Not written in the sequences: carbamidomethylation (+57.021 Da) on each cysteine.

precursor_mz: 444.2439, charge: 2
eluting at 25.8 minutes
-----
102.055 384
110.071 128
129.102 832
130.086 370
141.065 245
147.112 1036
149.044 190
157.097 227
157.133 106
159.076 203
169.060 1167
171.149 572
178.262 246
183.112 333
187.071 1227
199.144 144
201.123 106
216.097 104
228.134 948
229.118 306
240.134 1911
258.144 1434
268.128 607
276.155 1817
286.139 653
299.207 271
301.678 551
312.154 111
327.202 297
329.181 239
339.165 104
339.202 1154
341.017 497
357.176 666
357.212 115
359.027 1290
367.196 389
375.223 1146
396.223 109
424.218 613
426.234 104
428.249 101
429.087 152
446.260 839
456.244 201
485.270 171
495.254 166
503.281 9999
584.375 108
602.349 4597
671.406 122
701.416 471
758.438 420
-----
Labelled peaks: 503.281 -> y5, 602.349 -> y6, 276.155 -> y2, 258.144 -> a3, 187.071 -> b2, 169.060 -> b2-H2O, 375.223 -> y3, 147.112 -> y1, 228.134 -> internal-VGA, 446.260 -> y4, 129.102 -> y1-H2O, 357.176 -> internal-GAVE, 286.139 -> b3, 424.218 -> b5-H2O, 268.128 -> b3-H2O, 171.149 -> internal-VV-CO, 301.678 -> y6++, 701.416 -> y7, 758.438 -> y8, 367.196 -> b4-H2O, 102.055 -> a1, 130.086 -> y1-NH3, 229.118 -> internal-VE, 327.202 -> internal-VVGA, 157.097 -> internal-GV, 159.076 -> a2, 485.270 -> y5-H2O, 495.254 -> b6-H2O, 199.144 -> internal-VV, 357.212 -> y3-H2O, 201.123 -> internal-VE-CO, 428.249 -> y4-H2O
Proposed peptide: EGVVGAVEK (near certain)
Formula: C38H66N10O14
Precursor error: -3.1 ppm
Explained intensity: 81%
Bonds covered: 8 of 8
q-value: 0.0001
Precursor neutral mass: 886.473 Da

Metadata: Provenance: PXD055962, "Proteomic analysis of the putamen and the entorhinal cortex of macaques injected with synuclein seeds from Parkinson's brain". Proteins were digested with trypsin. Tandem mass spectra were obtained on Orbitrap Fusion Lumos by means of HCD fragmentation.